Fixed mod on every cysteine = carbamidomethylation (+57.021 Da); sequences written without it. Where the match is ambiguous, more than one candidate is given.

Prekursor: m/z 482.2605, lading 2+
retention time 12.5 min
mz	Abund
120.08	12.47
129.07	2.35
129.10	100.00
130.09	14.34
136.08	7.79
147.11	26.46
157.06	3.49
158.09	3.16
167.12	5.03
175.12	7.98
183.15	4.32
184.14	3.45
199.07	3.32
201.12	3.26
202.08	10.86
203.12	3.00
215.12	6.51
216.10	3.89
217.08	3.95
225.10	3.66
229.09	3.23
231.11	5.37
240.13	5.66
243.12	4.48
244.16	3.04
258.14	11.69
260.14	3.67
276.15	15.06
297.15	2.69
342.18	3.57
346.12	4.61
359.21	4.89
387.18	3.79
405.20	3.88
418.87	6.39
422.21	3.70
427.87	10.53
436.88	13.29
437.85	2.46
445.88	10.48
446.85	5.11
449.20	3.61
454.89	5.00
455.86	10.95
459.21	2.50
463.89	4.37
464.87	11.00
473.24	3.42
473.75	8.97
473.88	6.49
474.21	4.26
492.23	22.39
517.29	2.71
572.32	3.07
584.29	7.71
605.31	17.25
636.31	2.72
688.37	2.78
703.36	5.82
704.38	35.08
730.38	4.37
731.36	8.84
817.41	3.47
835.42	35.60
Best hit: KMVISEEK [confident]
Chemical formula: C41H74N10O14S | Calculated monoisotopic mass: 962.5107 Da | Protein's organism: Mus musculus
Assignments: 129.10: y1-H2O, 130.09: y1-NH3, 147.11: y1, 243.12: b2-NH3, 258.14: y2-H2O, 260.14: b2, 276.15: y2, 342.18: b3-NH3, 346.12: internal-SEE, 359.21: b3, 387.18: y3-H2O, 405.20: y3, 459.21: internal-ISEE, 473.75: precursor-NH3++, 492.23: y4, 605.31: y5, 688.37: b6, 704.38: y6, 817.41: b7, 835.42: y7

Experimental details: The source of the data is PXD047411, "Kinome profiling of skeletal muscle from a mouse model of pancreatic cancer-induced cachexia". Sample source (organism): Mus musculus. Digest: trypsin. Run on Q Exactive HF, fragmented with HCD.